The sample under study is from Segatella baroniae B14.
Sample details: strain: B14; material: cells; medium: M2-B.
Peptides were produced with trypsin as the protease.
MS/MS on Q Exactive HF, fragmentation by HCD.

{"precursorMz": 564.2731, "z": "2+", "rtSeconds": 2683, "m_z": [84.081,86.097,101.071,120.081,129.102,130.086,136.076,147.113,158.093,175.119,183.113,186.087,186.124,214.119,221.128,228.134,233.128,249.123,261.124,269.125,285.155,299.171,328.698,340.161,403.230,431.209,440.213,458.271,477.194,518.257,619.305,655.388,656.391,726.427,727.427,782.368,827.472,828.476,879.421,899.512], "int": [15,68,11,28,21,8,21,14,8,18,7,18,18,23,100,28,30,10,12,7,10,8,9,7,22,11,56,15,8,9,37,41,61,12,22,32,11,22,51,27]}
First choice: TFPYTDAGQK
Reliability: very high
Not ruled out: none
Matched intensity: 55%
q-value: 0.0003
Protein match: Arabinogalactan endo-beta-1,4-galactanase (PBR_0326, D8DXX7)
Position in protein: 307-316
Residues whose order the peaks leave open: T1-F2, A7-Q9
Interpreted peaks: [(84.08, "immonium K-NH3"), (101.07, "immonium Q"), (120.08, "immonium F"), (129.10, "y1-H2O"), (130.09, "y1-NH3"), (136.08, "immonium Y"), (147.11, "y1"), (158.09, "internal-GQ-CO"), (186.09, "internal-GQ"), (221.13, "a2"), (233.13, "internal-PY-CO"), (249.12, "b2"), (261.12, "internal-PY"), (403.23, "y4"), (431.21, "y8-H2O^2"), (440.21, "y8^2"), (518.26, "y5"), (619.31, "y6"), (782.37, "y7"), (879.42, "y8")]
Probable co-eluting peptide: INATAPAVNVR (2+, m/z 563.32): y1 175.12, b2 228.13, b3 299.17, y6 655.39, y7 726.43, y8 827.47